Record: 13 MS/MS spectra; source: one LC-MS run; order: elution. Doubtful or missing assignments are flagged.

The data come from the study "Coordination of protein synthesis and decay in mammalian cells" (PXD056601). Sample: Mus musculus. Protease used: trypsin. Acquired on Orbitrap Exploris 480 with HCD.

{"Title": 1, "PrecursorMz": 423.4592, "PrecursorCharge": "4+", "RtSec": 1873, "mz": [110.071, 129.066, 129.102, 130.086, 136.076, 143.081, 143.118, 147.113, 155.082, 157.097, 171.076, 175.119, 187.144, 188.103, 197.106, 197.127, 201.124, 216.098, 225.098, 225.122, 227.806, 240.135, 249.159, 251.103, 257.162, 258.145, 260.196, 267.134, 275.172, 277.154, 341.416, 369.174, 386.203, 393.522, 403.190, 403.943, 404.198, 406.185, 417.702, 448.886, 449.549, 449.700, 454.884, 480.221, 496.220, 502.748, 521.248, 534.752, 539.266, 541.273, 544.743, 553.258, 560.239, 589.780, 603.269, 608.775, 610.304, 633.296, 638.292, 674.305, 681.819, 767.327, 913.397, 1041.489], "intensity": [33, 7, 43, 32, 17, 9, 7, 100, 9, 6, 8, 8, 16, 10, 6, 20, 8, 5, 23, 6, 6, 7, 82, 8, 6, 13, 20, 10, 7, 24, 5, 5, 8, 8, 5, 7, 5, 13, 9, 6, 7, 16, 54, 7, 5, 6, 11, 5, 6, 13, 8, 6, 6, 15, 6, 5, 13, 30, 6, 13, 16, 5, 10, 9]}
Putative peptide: NTLPSHKEQDHEQK
Confidence: high
Modified residues: none; Matched intensity: 51%; Residues the ladder does not order: N1-T2, E8-D10, H11-E12
Ions assigned:
110.071 immonium H
129.102 y1-H2O
130.086 y1-NH3
147.113 y1
188.103 a2
216.098 b2
225.098 internal SH
257.162 y2-H2O
258.145 y2-NH3
275.172 y2
341.416 y11⁴⁺
386.203 y3-H2O
393.522 y9³⁺
454.884 y11³⁺
521.248 y8²⁺
541.273 y4
589.780 y9²⁺
633.296 y10²⁺
638.292 y5-H2O
681.819 y11²⁺
767.327 y6-NH3
913.397 y7
1041.489 y8

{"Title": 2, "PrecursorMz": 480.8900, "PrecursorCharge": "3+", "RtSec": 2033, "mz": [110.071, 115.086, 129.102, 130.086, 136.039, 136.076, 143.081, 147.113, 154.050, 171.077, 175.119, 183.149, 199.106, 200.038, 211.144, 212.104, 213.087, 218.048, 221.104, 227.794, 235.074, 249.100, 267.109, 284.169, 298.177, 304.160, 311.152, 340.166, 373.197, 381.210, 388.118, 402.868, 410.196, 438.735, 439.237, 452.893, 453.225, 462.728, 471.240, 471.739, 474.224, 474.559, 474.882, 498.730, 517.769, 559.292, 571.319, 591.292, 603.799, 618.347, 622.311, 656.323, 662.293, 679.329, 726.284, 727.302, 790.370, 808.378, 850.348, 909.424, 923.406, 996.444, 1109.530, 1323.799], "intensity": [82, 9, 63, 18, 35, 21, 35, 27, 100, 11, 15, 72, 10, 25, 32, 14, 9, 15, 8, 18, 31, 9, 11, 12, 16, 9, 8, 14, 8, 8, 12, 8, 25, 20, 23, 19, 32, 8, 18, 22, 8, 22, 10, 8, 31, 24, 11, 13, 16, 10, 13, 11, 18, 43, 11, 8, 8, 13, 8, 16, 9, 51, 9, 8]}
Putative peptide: SM(ox)PLSTEGGGSHHK
Confidence: high
Modified residues: oxidation on M2; Matched intensity: 37%; Residues the ladder does not order: S1-M2, G9-H12
Ions assigned:
110.071 immonium H
129.102 y1-H2O
130.086 y1-NH3
147.113 y1
171.077 b2-CH4SO
235.074 b2
284.169 y2
298.177 internal PLS
340.166 y7²⁺
402.868 y12³⁺
474.882 p-H2O³⁺
498.730 y10²⁺
603.799 y12²⁺
622.311 y6
662.293 y7-NH3
679.329 y7
790.370 y8-H2O
808.378 y8
909.424 y9
996.444 y10
1109.530 y11

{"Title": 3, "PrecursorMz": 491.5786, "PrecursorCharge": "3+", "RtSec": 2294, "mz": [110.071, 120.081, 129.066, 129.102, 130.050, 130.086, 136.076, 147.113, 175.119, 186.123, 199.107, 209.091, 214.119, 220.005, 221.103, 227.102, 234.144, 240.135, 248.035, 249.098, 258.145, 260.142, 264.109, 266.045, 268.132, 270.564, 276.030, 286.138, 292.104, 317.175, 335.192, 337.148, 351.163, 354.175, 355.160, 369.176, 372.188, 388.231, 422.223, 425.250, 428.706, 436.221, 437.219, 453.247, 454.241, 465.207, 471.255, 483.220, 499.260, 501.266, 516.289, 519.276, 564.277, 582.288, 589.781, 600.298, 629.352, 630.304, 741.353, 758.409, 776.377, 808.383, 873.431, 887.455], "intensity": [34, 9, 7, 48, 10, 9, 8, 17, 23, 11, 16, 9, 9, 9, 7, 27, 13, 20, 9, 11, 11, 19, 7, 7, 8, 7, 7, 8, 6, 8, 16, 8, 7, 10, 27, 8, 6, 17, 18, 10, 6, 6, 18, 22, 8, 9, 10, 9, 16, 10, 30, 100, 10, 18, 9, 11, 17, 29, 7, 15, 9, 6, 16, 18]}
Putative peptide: EKNVEPEQPSTSK
Confidence: high
Modified residues: none; Matched intensity: 59%; Residues the ladder does not order: E1-K2, E7-Q8
Ions assigned:
129.102 y1-H2O
130.086 y1-NH3
147.113 y1
186.123 internal NV-CO
199.107 internal EP-CO
209.091 internal EP-H2O
214.119 internal NV
227.102 internal EP
234.144 y2
240.135 b2-H2O
258.145 b2
260.142 y5²⁺
286.138 internal PST
335.192 y3
354.175 b3-H2O
355.160 b3-NH3
372.188 b3
422.223 y4
428.706 y8-NH3²⁺
437.219 y8²⁺
453.247 b4-H2O
471.255 b4
501.266 y5-H2O
519.276 y5
582.288 b5-H2O
600.298 b5
630.304 y6-NH3
776.377 y7
808.383 b7-H2O
873.431 y8

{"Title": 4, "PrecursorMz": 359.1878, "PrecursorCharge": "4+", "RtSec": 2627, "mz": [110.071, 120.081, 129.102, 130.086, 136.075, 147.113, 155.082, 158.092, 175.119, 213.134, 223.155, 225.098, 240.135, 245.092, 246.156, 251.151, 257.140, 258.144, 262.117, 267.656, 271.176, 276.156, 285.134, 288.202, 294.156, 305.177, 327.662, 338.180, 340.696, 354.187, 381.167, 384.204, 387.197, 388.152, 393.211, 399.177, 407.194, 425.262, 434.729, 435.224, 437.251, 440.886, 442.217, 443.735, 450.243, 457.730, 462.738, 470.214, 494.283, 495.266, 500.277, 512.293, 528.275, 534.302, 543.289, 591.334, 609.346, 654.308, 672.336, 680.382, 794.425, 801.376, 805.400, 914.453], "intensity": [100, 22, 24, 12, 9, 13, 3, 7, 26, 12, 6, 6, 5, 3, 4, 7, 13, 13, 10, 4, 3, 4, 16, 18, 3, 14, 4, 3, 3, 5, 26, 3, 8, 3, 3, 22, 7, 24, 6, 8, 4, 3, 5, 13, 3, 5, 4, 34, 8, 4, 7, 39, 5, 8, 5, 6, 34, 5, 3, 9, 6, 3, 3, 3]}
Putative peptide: IEREKEELMEK
Confidence: fairly high
Modified residues: none; Matched intensity: 17%; Residues the ladder does not order: E2-E4, K5-E6
Ions assigned:
129.102 y1-H2O
130.086 y1-NH3
147.113 y1
258.144 y2-H2O
276.156 y2
381.167 y6-NH3²⁺
384.204 b6-H2O²⁺
393.211 b6²⁺
407.194 y3
440.886 y10³⁺
457.730 b7²⁺
528.275 b4
914.453 b7

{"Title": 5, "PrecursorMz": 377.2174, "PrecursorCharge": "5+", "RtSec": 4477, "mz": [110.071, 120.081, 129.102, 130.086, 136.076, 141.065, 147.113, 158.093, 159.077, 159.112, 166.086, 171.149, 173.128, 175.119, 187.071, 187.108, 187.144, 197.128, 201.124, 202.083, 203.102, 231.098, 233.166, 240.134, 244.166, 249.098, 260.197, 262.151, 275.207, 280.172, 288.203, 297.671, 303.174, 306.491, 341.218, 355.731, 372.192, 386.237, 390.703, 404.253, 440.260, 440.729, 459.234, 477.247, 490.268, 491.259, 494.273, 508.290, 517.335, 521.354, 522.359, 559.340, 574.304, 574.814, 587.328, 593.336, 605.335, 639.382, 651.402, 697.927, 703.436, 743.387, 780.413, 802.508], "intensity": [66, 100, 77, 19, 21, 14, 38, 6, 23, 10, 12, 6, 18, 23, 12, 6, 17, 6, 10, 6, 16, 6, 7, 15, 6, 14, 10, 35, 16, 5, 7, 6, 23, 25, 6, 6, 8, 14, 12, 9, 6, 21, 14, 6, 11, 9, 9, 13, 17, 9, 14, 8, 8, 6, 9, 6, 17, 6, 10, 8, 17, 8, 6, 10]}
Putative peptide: TGETVKVEHVVSVLEKK
Confidence: high
Modified residues: none; Matched intensity: 35%; Residues the ladder does not order: T1-G2, E3-V5, K6-H9, S12-V13
Ions assigned:
110.071 immonium H
129.102 y1-H2O
130.086 y1-NH3
141.065 b2-H2O
147.113 y1
159.077 b2
275.207 y2
386.237 y3-H2O
404.253 y3
491.259 b9²⁺
494.273 internal KVEH
517.335 y4
697.927 y12²⁺
703.436 y6
802.508 y7

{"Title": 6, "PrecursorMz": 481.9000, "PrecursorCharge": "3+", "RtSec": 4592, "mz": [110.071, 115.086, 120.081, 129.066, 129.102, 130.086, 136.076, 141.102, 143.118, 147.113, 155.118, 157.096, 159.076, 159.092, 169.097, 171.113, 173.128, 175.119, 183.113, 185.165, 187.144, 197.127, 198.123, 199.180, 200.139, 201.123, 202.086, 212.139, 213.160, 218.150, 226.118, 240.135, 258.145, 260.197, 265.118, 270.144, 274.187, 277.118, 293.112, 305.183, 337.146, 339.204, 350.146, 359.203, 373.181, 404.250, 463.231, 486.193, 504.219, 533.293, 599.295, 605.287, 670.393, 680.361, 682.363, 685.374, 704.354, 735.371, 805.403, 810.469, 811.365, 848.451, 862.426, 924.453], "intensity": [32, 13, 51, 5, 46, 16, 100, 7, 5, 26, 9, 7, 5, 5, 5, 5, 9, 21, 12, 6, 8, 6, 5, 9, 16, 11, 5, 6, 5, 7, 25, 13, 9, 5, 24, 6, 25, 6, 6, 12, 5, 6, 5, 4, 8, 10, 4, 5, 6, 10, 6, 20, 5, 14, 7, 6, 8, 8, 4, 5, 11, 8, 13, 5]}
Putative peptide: EKDMPYFEVSAK
Confidence: high
Modified residues: none; Matched intensity: 44%; Residues the ladder does not order: E1-K2, D3-Y6
Ions assigned:
120.081 immonium F
129.102 y1-H2O
130.086 y1-NH3
136.076 immonium Y
147.113 y1
200.139 y2-H2O
201.123 y2-NH3
218.150 y2
240.135 b2-H2O
258.145 b2
305.183 y3
404.250 y4
533.293 y5
680.361 y6

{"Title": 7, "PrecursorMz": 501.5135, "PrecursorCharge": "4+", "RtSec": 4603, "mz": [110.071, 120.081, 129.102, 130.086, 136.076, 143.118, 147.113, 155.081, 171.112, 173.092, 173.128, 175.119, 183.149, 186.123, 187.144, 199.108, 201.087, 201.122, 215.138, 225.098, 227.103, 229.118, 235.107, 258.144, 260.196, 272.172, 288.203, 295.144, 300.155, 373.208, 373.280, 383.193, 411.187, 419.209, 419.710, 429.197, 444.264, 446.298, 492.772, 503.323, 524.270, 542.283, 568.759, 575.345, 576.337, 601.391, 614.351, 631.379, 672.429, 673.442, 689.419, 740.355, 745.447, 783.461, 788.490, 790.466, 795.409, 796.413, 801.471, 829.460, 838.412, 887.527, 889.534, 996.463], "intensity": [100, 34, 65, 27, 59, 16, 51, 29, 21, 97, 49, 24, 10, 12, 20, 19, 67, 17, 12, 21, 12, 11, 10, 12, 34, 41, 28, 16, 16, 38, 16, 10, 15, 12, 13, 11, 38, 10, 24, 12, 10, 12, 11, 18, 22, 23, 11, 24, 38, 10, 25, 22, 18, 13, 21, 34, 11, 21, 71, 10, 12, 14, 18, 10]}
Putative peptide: SLSHFSAGEHTILHLPEK
Confidence: low
Ions assigned:
110.071 immonium H
120.081 immonium F
129.102 y1-H2O
130.086 y1-NH3
147.113 y1
173.128 a2
201.122 b2
258.144 y2-H2O
373.208 y3
568.759 b11-H2O²⁺

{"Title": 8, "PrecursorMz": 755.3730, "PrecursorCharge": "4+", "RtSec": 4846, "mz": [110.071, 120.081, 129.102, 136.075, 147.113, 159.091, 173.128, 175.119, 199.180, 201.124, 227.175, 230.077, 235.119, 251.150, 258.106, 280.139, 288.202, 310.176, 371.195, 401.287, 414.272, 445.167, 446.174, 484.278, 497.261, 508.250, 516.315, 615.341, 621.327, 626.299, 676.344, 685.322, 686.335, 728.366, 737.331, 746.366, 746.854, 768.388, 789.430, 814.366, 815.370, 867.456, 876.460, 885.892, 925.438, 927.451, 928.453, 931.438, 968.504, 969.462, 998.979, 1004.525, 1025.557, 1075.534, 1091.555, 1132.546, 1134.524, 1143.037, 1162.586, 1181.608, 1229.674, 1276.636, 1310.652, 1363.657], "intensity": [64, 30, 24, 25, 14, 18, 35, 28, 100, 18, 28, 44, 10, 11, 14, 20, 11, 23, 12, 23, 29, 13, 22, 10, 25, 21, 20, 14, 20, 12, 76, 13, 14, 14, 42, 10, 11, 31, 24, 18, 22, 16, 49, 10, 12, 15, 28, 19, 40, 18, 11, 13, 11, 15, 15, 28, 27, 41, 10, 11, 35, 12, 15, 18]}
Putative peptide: LIEQIHPSKDDNQHSNASQSLC(cam)DIIR
Confidence: high
Modified residues: carbamidomethylation on C22; Matched intensity: 52%; Residues the ladder does not order: E3-Q4, I5-H6, P7-D11, N12-H14, S15-N16
Ions assigned:
110.071 immonium H
173.128 internal SL-CO
175.119 y1
199.180 a2
201.124 internal SL
227.175 b2
230.077 internal DN
235.119 internal HP
251.150 internal IH
258.106 internal EQ
288.202 y2
371.195 internal IEQ
401.287 y3
484.278 b4
508.250 internal EQIH
516.315 y4
676.344 y5
789.430 y6
876.460 y7
931.438 y24³⁺
998.979 b18-H2O²⁺
1004.525 y8
1091.555 y9
1134.524 y20-NH3²⁺
1143.037 y20²⁺
1162.586 y10
1276.636 b11
1363.657 y12

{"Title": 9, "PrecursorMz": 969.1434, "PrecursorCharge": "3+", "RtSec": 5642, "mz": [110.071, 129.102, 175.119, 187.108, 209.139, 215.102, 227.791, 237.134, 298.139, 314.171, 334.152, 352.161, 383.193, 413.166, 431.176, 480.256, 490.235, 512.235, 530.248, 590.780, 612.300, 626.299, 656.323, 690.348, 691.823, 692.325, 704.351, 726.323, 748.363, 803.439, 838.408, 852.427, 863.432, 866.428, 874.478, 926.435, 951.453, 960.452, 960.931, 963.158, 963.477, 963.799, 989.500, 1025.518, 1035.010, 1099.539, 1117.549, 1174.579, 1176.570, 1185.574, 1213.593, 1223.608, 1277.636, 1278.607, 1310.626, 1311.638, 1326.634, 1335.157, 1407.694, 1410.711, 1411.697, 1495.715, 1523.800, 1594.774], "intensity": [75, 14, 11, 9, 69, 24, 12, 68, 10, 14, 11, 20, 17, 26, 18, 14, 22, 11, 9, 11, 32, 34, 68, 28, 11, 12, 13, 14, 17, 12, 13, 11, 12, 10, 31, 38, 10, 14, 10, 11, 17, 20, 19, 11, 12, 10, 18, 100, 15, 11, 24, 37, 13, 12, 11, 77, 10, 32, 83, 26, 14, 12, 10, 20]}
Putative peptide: HVDKGTAEGAVDAMLVHGQDAITVSNGGR
Confidence: high
Modified residues: none; Matched intensity: 68%; Residues the ladder does not order: H1-V2, G5-E8, G9-D12, T23-V24, S25-G28
Ions assigned:
110.071 immonium H
175.119 y1
187.108 internal VS
209.139 a2
215.102 internal VD
237.134 b2
334.152 b3-H2O
352.161 b3
480.256 b4
490.235 y5
590.780 b12²⁺
626.299 b13²⁺
656.323 y13²⁺
690.348 y7
691.823 b14²⁺
692.325 b7-NH3
748.363 b15²⁺
803.439 y8
838.408 b8
863.432 y17²⁺
866.428 b17²⁺
874.478 y9
963.158 p-H2O³⁺
963.477 p-NH3³⁺
989.500 y10
1025.518 y21-H2O²⁺
1099.539 y11-H2O
1117.549 y11
1174.579 y12
1176.570 y24-NH3²⁺
1213.593 y25²⁺
1277.636 y26²⁺
1311.638 y13
1326.634 y27-NH3²⁺
1335.157 y27²⁺
1410.711 y14
1495.715 b15
1523.800 y15
1594.774 b16

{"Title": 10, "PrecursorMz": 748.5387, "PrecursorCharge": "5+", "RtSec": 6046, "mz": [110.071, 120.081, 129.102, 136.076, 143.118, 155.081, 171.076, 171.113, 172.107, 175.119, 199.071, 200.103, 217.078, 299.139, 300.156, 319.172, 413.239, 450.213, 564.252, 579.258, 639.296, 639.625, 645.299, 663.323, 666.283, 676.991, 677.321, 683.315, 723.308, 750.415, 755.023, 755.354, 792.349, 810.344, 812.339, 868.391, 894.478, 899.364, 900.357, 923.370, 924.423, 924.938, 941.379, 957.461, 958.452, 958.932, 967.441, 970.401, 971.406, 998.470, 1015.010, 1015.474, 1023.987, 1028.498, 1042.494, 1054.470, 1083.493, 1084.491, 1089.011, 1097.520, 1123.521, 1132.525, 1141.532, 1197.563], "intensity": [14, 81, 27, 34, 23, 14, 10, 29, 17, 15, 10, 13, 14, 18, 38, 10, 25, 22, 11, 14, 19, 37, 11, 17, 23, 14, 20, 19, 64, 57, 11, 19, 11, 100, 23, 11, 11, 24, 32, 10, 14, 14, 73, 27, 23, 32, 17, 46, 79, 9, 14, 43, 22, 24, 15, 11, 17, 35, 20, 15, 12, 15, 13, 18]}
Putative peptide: QAPQVHVDHEVAHGPESDLFSETSSIMSGSEMSGR
Confidence: fairly high
Modified residues: none; Matched intensity: 43%; Residues the ladder does not order: Q1-A2, P3-E10, V11-D18, S21-S25, S33-G34
Ions assigned:
110.071 immonium H
120.081 immonium F
155.081 internal GP
172.107 a2
175.119 y1
200.103 b2
319.172 y3
450.213 y4
579.258 y5
645.299 b18³⁺
666.283 y6
723.308 y7
810.344 y8
923.370 y9-H2O
941.379 y9
958.932 b18-NH3²⁺
967.441 b18²⁺
1015.474 b19-NH3²⁺
1023.987 b19²⁺
1054.470 y10
1089.011 b20-NH3²⁺
1097.520 b20²⁺
1123.521 b10-H2O
1132.525 b21-NH3²⁺
1141.532 b10
Further peaks fit a co-eluting peptide: GLELIASENFC(cam)SR (2+), giving b2 171.113, b3 300.156, b4 413.239, y6 812.339, y7 899.364, y8 970.401, y9 1083.493

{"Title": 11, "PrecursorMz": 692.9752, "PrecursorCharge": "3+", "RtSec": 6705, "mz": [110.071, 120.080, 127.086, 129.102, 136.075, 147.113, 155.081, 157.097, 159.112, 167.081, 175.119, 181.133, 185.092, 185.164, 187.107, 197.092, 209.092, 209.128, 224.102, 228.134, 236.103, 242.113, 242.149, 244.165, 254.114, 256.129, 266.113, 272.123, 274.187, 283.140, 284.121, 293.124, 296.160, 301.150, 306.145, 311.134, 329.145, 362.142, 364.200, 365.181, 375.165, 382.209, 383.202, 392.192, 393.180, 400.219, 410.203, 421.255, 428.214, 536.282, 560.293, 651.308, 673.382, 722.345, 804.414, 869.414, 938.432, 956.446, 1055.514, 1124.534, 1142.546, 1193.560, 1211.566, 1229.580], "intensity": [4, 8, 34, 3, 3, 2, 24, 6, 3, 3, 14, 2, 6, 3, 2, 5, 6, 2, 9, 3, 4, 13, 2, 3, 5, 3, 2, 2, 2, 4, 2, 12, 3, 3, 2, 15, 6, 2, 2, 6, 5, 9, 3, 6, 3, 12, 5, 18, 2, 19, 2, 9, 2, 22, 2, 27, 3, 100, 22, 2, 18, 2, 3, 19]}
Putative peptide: PSQMEHAMETMMLTFHR
Confidence: fairly high
Modified residues: none; Matched intensity: 8%; Residues the ladder does not order: P1-S2, Q3-M11, T14-H16
Ions assigned:
110.071 immonium H
120.080 immonium F
157.097 a2
167.081 b2-H2O
175.119 y1
185.092 b2
560.293 y4
673.382 y5
804.414 y6

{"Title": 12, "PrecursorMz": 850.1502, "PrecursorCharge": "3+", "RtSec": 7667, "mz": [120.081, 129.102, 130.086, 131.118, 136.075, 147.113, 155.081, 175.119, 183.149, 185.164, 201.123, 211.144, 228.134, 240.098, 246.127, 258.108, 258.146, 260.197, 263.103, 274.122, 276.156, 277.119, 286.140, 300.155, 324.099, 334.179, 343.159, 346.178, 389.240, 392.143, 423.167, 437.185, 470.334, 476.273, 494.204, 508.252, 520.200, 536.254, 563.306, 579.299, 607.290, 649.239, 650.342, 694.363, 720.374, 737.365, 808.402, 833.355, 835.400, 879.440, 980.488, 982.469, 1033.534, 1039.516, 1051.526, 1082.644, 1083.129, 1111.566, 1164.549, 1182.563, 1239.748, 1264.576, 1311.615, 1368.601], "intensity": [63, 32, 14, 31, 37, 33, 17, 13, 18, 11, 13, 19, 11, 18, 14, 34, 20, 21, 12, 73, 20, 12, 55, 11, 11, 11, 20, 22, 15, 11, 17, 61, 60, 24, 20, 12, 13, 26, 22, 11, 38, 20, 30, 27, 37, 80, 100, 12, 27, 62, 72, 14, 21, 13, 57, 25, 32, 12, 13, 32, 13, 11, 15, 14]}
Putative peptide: GDLVGGLDIVKELKDNGELLPILK
Confidence: fairly high
Modified residues: none; Matched intensity: 15%; Residues the ladder does not order: G1-L3, G5-L20, P21-I22
Ions assigned:
129.102 y1-H2O
130.086 y1-NH3
147.113 y1
258.146 a3
260.197 y2
286.140 b3
470.334 y4
1082.644 y20²⁺
Further peaks fit a co-eluting peptide: LC(cam)YVALDFEQEMATAASSSSLEK (3+), giving b2 274.122, y2 276.156, y3 389.240, b3 437.185, y4 476.273, b4 536.254, y5 563.306, b5 607.290, b6 720.374, y7 737.365, y8 808.402, b7 835.400, y9 879.440, y10 980.488, b8 982.469, y11 1051.526, y12 1182.563, y13 1311.615

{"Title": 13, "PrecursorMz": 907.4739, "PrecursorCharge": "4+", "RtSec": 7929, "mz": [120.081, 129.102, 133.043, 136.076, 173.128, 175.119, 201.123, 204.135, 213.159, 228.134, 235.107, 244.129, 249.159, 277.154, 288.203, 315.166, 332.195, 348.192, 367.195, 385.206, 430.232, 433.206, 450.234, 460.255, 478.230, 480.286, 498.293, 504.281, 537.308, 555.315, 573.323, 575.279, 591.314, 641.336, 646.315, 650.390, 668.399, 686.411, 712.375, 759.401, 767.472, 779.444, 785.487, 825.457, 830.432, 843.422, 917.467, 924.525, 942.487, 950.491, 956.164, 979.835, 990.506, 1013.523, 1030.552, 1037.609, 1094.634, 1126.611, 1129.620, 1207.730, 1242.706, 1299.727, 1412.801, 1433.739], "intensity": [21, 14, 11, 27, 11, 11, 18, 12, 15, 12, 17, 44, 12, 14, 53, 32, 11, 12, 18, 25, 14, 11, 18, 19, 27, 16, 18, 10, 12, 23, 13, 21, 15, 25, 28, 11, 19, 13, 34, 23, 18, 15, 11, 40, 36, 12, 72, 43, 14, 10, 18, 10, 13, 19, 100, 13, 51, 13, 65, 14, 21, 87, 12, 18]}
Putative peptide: SGVAYIVAPSGSTADKVVIEAC(cam)DELGIVLAHTDLR
Confidence: fairly high
Modified residues: carbamidomethylation on C22; Matched intensity: 35%; Residues the ladder does not order: S1-V3, P9-L25, T32-D33
Ions assigned:
133.043 immonium C(cam)
136.076 immonium Y
175.119 y1
228.134 internal GVA
244.129 b3
288.203 y2
315.166 b4
348.192 internal AYI
450.234 a5
478.230 b5
504.281 y4
591.314 b6
641.336 y5
712.375 y6
825.457 y7
924.525 y8
956.164 y27³⁺
979.835 y28³⁺
1037.609 y9
1094.634 y10
1433.739 y27²⁺